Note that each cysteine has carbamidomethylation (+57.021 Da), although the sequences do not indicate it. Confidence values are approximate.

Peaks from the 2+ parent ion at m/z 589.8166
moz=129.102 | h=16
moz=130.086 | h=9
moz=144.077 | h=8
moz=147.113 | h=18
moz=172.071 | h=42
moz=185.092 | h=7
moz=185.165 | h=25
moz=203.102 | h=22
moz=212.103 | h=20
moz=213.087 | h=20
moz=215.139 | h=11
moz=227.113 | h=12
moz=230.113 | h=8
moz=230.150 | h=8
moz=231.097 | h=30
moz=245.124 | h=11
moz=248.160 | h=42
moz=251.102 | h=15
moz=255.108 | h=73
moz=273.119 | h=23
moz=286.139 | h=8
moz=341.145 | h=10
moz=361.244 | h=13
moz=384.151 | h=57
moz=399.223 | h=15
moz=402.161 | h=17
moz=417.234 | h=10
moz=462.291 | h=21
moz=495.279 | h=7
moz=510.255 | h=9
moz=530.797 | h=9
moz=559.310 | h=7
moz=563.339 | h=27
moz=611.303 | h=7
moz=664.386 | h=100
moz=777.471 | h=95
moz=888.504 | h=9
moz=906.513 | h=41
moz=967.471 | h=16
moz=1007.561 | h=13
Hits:
1. (carb)-GATEITTTITK - 0.90
PTMs: carbamylation on the N-terminus
Formula: C49H87N13O20
Error: -0.3 ppm
Share of listed intensity explained: 83%
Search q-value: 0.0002
Source protein: Alpha-2-macroglobulin (A2M, Q7SIH1)
Location: 339-349
Neutral mass: 1177.619 Da
Marked peaks:
  129.102 y1-H2O
  130.086 y1-NH3
  144.077 a2
  147.113 y1
  172.071 b2
  185.092 internal TT-H2O
  203.102 internal TT
  213.087 internal TE-H2O
  215.139 internal IT
  230.150 y2-H2O
  231.097 internal TE
  245.124 a3
  248.160 y2
  255.108 b3-H2O
  273.119 b3
  361.244 y3
  384.151 b4-H2O
  402.161 b4
  417.234 internal ITTT
  462.291 y4
  495.279 y9-H2O^2
  530.797 y10-H2O^2
  563.339 y5
  664.386 y6
  777.471 y7
  888.504 y8-H2O
  906.513 y8
  1007.561 y9

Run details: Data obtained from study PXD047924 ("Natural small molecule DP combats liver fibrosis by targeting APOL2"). Sample origin: Homo sapiens. Recorded for this sample: strain: LX-2; material: hepatic stellate cells (live-cell labeling); comparison: 10 µM DP-PT probe versus no-probe control. Proteolytic enzyme: trypsin. Instrument used: Q Exactive. Fragmentation used: HCD.